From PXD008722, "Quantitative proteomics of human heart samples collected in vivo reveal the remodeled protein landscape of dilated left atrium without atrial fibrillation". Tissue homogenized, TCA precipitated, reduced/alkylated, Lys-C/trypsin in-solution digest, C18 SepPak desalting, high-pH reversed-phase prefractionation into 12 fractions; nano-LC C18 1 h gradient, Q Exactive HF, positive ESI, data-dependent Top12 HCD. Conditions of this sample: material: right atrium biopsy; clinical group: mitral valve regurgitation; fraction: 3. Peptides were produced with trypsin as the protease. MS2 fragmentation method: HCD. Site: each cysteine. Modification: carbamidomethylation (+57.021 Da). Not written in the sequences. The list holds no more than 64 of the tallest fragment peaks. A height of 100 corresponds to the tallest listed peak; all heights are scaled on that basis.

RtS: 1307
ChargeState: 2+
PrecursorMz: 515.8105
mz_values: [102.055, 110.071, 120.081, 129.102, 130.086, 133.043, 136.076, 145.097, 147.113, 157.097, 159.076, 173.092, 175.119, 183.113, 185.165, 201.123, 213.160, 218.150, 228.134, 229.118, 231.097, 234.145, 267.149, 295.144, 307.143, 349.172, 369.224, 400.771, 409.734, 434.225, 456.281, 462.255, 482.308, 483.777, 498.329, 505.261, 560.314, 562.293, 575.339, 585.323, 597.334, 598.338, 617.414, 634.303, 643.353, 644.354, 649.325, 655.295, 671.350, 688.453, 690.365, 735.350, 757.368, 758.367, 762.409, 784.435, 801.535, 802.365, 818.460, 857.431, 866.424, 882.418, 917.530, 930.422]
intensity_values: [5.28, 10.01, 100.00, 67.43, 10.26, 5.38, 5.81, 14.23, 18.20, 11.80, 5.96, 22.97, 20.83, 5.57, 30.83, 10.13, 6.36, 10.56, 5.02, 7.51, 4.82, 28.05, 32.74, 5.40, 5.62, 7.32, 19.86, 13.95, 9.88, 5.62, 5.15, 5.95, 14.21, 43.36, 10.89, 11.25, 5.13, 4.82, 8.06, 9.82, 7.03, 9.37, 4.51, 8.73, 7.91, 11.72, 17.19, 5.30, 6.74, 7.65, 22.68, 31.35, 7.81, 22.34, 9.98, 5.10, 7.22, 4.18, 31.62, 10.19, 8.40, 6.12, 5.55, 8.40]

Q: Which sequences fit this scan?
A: LVKDIIDSK
Conf.: 0.99

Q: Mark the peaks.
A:
- 129.10: y1-H2O
- 130.09: y1-NH3
- 147.11: y1
- 185.17: a2
- 213.16: b2
- 234.15: y2
- 349.17: y3
- 409.73: y7++
- 456.28: b4
- 462.26: y4
- 575.34: y5
- 690.37: y6
- 818.46: y7
- 917.53: y8
Likely co-fragmented peptide: TAVCDIPPR (2+), giving b2 173.09, y1 175.12, y3 369.22, y4 482.31, y5 597.33, y6 757.37